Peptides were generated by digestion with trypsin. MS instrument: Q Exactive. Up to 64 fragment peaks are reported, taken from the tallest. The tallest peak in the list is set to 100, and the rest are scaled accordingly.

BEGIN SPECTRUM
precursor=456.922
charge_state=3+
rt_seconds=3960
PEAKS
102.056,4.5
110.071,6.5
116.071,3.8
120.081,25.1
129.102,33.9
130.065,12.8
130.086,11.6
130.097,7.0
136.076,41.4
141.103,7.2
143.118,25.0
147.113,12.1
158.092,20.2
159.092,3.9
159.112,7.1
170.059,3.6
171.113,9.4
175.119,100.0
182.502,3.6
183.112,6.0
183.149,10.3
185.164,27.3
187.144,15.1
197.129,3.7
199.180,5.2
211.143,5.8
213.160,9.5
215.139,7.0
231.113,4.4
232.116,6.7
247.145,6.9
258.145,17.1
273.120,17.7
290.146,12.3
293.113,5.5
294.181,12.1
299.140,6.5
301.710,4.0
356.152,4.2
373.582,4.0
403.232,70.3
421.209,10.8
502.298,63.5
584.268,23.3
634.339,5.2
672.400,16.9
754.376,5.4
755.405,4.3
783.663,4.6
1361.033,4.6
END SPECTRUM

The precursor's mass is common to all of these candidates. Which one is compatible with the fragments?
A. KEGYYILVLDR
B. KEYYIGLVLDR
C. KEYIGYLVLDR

Answer: B
Count the b and y ions that match: 6 for A, 9 for B and 7 for C.

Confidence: secure, 99%
Ions assigned: imm(E) = 102.06 | imm(Y) = 136.08 | internal IG-CO = 143.12 | y1-NH3 = 158.09 | internal IG = 171.11 | y1 = 175.12 | internal LV-CO = 185.16 | internal LV = 213.16 | b2 = 258.15 | y2-NH3 = 273.12 | y2 = 290.15 | internal EY = 293.11 | y3 = 403.23 | b3 = 421.21 | y4 = 502.30 | b4 = 584.27 | y6 = 672.40 | b6 = 754.38